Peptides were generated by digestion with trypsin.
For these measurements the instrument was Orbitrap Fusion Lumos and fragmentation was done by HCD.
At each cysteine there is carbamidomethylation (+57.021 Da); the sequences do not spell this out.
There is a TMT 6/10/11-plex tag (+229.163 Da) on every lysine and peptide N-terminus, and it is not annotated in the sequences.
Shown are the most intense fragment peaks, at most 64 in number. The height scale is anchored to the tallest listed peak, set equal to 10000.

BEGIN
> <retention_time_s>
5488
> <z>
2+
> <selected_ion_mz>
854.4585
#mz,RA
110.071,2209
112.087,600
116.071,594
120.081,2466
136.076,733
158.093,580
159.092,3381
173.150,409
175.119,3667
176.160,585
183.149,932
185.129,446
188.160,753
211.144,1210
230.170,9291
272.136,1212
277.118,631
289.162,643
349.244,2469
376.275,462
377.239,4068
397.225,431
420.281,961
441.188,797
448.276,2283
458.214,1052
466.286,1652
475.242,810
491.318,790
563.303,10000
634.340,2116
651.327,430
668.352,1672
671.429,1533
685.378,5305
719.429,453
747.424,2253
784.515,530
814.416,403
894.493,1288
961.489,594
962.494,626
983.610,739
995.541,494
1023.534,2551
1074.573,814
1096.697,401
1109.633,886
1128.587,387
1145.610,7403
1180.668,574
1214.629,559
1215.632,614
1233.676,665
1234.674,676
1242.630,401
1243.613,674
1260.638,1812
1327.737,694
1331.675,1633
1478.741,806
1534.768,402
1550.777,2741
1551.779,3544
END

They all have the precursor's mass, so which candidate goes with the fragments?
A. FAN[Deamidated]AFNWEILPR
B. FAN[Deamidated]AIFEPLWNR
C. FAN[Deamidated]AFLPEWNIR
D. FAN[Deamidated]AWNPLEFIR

Candidate B: FAN[Deamidated]AIFEPLWNR.

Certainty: 0.99
Peak labels: [(112.087, "imm(R-NH3)"), (120.081, "imm(F)"), (158.093, "y1-NH3"), (159.092, "imm(W)"), (175.119, "y1"), (183.149, "internal-PL-CO"), (185.129, "internal-AI"), (211.144, "internal-PL"), (230.170, "whole tag"), (272.136, "y2-NH3"), (277.118, "internal-FE"), (289.162, "y2"), (349.244, "a1"), (377.239, "b1"), (397.225, "internal-PLW"), (420.281, "a2"), (448.276, "b2"), (458.214, "y3-NH3"), (475.242, "y3"), (563.303, "b3"), (634.340, "b4"), (668.352, "y5-NH3"), (685.378, "y5"), (719.429, "a5"), (747.424, "b5"), (814.416, "y6"), (894.493, "b6"), (961.489, "y7"), (962.494, "y7 M+1"), (995.541, "a7"), (1023.534, "b7"), (1074.573, "y8"), (1128.587, "y9-NH3"), (1145.610, "y9"), (1233.676, "b9"), (1234.674, "b9 M+1"), (1242.630, "y10-H2O"), (1243.613, "y10-NH3"), (1260.638, "y10"), (1331.675, "y11")]